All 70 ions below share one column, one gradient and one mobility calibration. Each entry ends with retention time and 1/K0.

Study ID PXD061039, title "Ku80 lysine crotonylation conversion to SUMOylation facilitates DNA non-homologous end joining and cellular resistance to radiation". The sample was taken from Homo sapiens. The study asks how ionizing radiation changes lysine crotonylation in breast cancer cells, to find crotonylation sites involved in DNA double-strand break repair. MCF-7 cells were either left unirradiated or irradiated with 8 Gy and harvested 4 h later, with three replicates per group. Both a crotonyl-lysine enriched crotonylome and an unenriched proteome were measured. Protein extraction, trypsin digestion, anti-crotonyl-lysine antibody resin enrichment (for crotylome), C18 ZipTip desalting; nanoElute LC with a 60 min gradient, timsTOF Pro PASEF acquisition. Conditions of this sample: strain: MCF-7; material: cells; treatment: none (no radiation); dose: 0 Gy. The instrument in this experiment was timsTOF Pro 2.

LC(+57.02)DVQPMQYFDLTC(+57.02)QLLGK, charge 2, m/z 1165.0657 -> 1/K0 1.246, RT 81.6 min
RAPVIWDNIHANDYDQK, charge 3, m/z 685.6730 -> 1/K0 0.927, RT 27.7 min
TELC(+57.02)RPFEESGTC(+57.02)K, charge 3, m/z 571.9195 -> 1/K0 0.801, RT 14.0 min
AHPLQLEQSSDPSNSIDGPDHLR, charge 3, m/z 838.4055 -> 1/K0 0.958, RT 26.7 min
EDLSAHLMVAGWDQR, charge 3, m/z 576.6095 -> 1/K0 0.826, RT 47.3 min
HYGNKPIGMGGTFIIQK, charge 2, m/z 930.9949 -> 1/K0 1.135, RT 26.6 min
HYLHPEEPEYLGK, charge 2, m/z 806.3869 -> 1/K0 1.077, RT 15.8 min
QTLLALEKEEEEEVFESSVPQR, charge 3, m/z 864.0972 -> 1/K0 1.107, RT 64.1 min
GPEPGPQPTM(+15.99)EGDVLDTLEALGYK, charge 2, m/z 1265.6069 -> 1/K0 1.319, RT 76.0 min
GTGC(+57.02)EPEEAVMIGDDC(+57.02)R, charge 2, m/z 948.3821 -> 1/K0 1.114, RT 30.1 min
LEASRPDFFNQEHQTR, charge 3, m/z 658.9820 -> 1/K0 0.811, RT 18.2 min
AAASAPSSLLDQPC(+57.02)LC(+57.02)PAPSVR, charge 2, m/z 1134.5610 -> 1/K0 1.239, RT 50.4 min
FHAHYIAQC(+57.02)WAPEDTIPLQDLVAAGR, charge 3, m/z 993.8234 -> 1/K0 1.039, RT 66.2 min
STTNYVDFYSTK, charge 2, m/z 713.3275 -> 1/K0 0.981, RT 30.6 min
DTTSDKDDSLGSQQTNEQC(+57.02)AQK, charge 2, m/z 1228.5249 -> 1/K0 1.198, RT 6.4 min
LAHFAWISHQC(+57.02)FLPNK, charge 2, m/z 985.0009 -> 1/K0 1.229, RT 43.5 min
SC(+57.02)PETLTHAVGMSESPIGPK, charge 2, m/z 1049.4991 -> 1/K0 1.227, RT 34.6 min
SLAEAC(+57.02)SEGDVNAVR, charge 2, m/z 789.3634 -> 1/K0 1.016, RT 17.0 min
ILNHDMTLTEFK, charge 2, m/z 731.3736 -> 1/K0 1.051, RT 33.4 min
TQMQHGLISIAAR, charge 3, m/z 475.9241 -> 1/K0 0.772, RT 23.0 min
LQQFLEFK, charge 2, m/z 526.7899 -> 1/K0 0.865, RT 41.9 min
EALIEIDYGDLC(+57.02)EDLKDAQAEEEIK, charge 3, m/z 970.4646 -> 1/K0 1.054, RT 76.1 min
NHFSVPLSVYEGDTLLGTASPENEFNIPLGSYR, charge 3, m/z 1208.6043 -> 1/K0 1.114, RT 79.8 min
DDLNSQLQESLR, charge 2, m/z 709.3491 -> 1/K0 0.999, RT 35.3 min
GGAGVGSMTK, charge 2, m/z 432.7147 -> 1/K0 0.773, RT 0.1 min
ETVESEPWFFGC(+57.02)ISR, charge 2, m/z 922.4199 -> 1/K0 1.108, RT 67.8 min
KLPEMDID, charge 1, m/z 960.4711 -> 1/K0 1.274, RT 29.4 min
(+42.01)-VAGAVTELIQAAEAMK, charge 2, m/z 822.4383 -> 1/K0 1.147, RT 84.2 min
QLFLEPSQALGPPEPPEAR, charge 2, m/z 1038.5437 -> 1/K0 1.198, RT 58.3 min
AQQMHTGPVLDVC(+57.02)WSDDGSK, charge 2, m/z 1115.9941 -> 1/K0 1.221, RT 37.9 min
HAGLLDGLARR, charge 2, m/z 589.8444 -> 1/K0 0.968, RT 19.0 min
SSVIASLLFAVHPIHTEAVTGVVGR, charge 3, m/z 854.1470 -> 1/K0 1.045, RT 75.3 min
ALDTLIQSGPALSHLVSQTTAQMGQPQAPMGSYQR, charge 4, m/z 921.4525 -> 1/K0 0.969, RT 75.6 min
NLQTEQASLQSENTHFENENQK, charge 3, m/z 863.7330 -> 1/K0 0.953, RT 20.4 min
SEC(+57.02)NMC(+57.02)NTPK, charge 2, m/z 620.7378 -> 1/K0 0.941, RT 3.6 min
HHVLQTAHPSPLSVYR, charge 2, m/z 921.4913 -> 1/K0 1.152, RT 13.3 min
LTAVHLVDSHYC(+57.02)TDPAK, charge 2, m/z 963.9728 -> 1/K0 1.229, RT 22.7 min
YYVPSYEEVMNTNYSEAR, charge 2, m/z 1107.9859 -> 1/K0 1.248, RT 51.7 min
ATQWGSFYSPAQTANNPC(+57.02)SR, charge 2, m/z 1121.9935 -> 1/K0 1.210, RT 37.8 min
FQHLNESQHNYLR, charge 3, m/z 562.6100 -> 1/K0 0.865, RT 9.5 min
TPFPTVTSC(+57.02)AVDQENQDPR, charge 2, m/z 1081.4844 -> 1/K0 1.191, RT 35.0 min
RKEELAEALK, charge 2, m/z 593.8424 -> 1/K0 0.924, RT 6.1 min
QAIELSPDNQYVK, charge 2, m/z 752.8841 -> 1/K0 1.031, RT 30.7 min
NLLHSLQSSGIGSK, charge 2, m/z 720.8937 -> 1/K0 1.029, RT 26.4 min
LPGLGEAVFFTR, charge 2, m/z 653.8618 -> 1/K0 0.971, RT 64.4 min
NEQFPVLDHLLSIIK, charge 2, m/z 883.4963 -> 1/K0 1.140, RT 83.2 min
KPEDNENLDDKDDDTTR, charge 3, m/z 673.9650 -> 1/K0 0.862, RT 5.2 min
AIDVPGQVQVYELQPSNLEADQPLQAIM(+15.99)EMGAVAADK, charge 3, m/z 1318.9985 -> 1/K0 1.217, RT 87.4 min
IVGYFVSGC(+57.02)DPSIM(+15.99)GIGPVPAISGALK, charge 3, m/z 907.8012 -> 1/K0 1.012, RT 78.5 min
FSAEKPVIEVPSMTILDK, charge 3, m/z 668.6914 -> 1/K0 0.866, RT 60.4 min
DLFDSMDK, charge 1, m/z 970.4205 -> 1/K0 1.203, RT 36.0 min
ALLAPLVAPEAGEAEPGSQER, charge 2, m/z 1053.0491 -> 1/K0 1.190, RT 52.1 min
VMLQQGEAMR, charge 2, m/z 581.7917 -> 1/K0 0.901, RT 14.1 min
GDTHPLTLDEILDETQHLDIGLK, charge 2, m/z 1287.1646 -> 1/K0 1.330, RT 78.7 min
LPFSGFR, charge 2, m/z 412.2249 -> 1/K0 0.798, RT 32.8 min
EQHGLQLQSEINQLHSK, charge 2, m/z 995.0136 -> 1/K0 1.270, RT 25.6 min
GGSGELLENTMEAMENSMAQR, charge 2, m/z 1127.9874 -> 1/K0 1.222, RT 73.7 min
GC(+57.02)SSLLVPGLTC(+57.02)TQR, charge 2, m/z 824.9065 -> 1/K0 1.074, RT 43.1 min
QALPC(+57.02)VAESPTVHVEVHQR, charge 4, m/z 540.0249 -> 1/K0 0.842, RT 26.7 min
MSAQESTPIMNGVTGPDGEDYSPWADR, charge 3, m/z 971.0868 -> 1/K0 1.000, RT 57.8 min
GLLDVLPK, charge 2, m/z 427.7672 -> 1/K0 0.800, RT 53.3 min
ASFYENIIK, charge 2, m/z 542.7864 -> 1/K0 0.857, RT 38.1 min
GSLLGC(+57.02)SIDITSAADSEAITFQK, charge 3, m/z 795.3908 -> 1/K0 1.067, RT 70.4 min
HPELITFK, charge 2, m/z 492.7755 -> 1/K0 0.859, RT 20.3 min
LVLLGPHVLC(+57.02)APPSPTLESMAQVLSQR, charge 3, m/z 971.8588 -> 1/K0 1.061, RT 80.2 min
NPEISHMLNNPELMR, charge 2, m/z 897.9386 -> 1/K0 1.155, RT 39.2 min
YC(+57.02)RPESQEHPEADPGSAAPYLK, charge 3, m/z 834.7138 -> 1/K0 0.973, RT 17.8 min
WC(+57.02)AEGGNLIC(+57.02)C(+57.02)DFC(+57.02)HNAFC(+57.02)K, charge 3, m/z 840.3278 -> 1/K0 0.953, RT 49.2 min
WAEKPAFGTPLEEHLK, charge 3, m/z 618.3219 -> 1/K0 0.963, RT 33.3 min
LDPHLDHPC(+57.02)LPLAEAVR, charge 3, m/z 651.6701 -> 1/K0 0.848, RT 44.0 min